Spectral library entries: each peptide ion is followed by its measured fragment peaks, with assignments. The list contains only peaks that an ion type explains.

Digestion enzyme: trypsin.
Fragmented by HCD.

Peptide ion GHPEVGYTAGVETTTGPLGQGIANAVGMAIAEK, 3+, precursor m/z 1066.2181
101.07 15 imm Q
102.06 11 imm E
110.07 54 imm H
127.09 13 int(GP-CO)
129.10 37 y1-H2O
130.09 20 y1-NH3
136.08 41 imm Y
147.11 38 y1
155.08 17 int(GP)
183.15 33 int(PL-CO)
186.09 13 int(GQ)
195.09 53 b2
211.14 13 int(PL)
227.10 11 int(PE)
258.15 15 y2-H2O
268.17 14 int(GPL)
276.16 19 y2
326.17 13 int(PEV)
347.19 61 y3
396.22 18 int(PLGQ)
421.18 13 b4
453.25 15 int(PLGQG)
460.28 29 y4
520.25 25 b5
531.31 33 y5
577.27 13 b6
662.36 16 y6
719.38 95 y7
740.34 26 b7
818.45 44 y8
820.45 34 y17(2+)
841.38 16 b8
848.96 15 y18(2+)
889.48 32 y9
894.41 12 b9-H2O
912.42 22 b9
969.44 38 b10
1003.53 50 y10
1040.51 11 a11
1068.51 49 b11
1074.56 100 y11
1187.66 20 y12
1197.55 36 b12
1244.67 76 y13
1280.59 11 b13-H2O
1298.60 17 b13
1355.71 11 y14-NH3
1372.73 20 y14
1399.65 15 b14
1429.75 55 y15
1482.69 17 b15-H2O
1500.70 19 b15
1539.71 11 b16-H2O
1557.72 26 b16
1639.89 24 y17
1696.91 18 y18
Match probability: 0.90

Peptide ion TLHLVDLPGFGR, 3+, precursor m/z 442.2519
110.07 39 imm H
112.09 3 imm R-NH3
120.08 14 imm F
127.09 5 int(PG-CO)
155.08 14 int(PG)
158.09 7 y1-NH3
175.12 12 y1
177.10 4 int(GF-CO)
185.17 3 int(LV-CO)
187.14 6 a2
205.10 2 int(GF)
213.16 3 int(LV)
215.10 2 int(VD)
215.11 11 y2-NH3
223.16 10 int(LH-CO)
232.14 8 y2
251.15 20 int(LH)
267.15 65 y5(2+)
302.15 4 int(PGF)
334.19 5 b3-H2O
340.19 2 b6(2+)
350.22 4 int(HLV)
352.20 57 b3
359.17 3 int(PGFG)
362.18 5 y3-NH3
364.23 3 int(LHL)
379.21 18 y3
419.20 5 y4-NH3
436.23 100 y4
437.29 6 a4
465.25 25 int(HLVD)
465.28 26 b4
516.26 5 y5-NH3
533.28 94 y5
536.36 2 a5
564.35 7 b5
661.37 5 b6-H2O
679.38 44 b6
764.47 3 a7
792.46 2 b7
Match probability: 0.99

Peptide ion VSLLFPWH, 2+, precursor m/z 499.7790
110.07 17 imm H
120.08 13 imm F
156.08 100 y1
159.09 11 imm W
159.11 27 a2
169.10 8 b2-H2O
173.13 18 int(SL-CO)
187.11 25 b2
199.18 17 int(LL-CO)
201.12 12 int(SL)
217.13 6 int(FP-CO)
227.18 8 int(LL)
233.17 6 int(LF-CO)
245.13 9 int(FP)
256.14 13 int(PW-CO)
261.16 5 int(LF)
282.18 29 b3-H2O
284.14 23 int(PW)
293.64 1 y4(2+)
296.20 1 int(SLL-H2O)
300.19 4 b3
314.21 8 int(SLL)
324.15 3 y2-H2O
342.16 26 y2
358.21 2 int(LFP)
421.20 7 y3-H2O
431.21 8 int(FPW)
439.21 95 y3
568.27 5 y4-H2O
586.28 37 y4
699.36 12 y5
812.45 5 y6
899.48 7 y7
Match probability: 0.99

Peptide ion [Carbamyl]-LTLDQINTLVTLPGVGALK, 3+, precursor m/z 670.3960
101.07 5 imm Q
129.10 44 a1
147.11 8 y1
157.10 26 b1
183.11 5 int(VT-H2O)
185.17 4 int(LV-CO)
187.14 14 int(TL-CO)
197.13 6 int(TL-H2O)
198.09 4 int(NT-H2O)
201.12 4 int(VT)
213.16 4 int(LV)
215.14 14 int(TL)
216.10 5 int(NT)
230.15 3 a2
240.13 17 b2-H2O
244.09 13 int(DQ)
254.15 6 int(PGV)
258.14 20 b2
260.20 4 y2
311.17 9 int(PGVG)
321.20 10 y7(2+)
329.18 8 int(INT)
330.17 8 int(TLD)
353.22 7 b3-H2O
357.18 11 int(LDQ)
371.23 4 b3
382.21 9 int(PGVGA)
388.26 11 y4
458.23 6 int(TLDQ)
486.26 5 b4
487.32 4 y5
495.29 8 int(PGVGAL)
544.35 7 y6
596.30 4 b5-H2O
641.40 100 y7
754.48 12 y8
855.53 29 y9
942.49 4 b8
954.60 27 y10
1067.69 6 y11
1282.77 4 y13
Match probability: 0.90

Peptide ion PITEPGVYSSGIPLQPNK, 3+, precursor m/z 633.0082
101.07 10 imm Q
129.10 11 y1-H2O
136.08 83 imm Y
147.11 5 y1
155.08 3 int(PG)
183.15 35 a2
211.14 21 b2
212.10 8 int(PN)
226.12 3 int(QP)
231.10 3 int(TE)
233.09 4 int(YS-H2O)
244.13 5 y2-NH3
251.10 5 int(YS)
254.15 9 int(PGV)
261.16 9 y2
294.18 5 b3-H2O
312.19 5 b3
339.20 32 int(PLQ)
340.20 5 y3-H2O
341.18 5 y3-NH3
348.71 33 y6(2+)
358.21 82 y3
417.21 6 int(PGVY)
423.22 8 b4-H2O
441.24 20 b4
468.26 9 y4-H2O
469.24 16 y4-NH3
486.27 9 y4
504.25 3 int(PGVYS)
550.30 3 int(PLQPN)
577.30 3 b6-H2O
595.31 14 b6
599.35 7 y5
666.38 8 a7
676.37 6 b7-H2O
679.37 5 y6-NH3
694.38 40 b7
696.40 100 y6
857.44 7 b8
866.51 6 y8
953.54 7 y9
1040.58 7 y10
1070.52 8 b11-H2O
1088.52 10 b11
Match probability: 0.99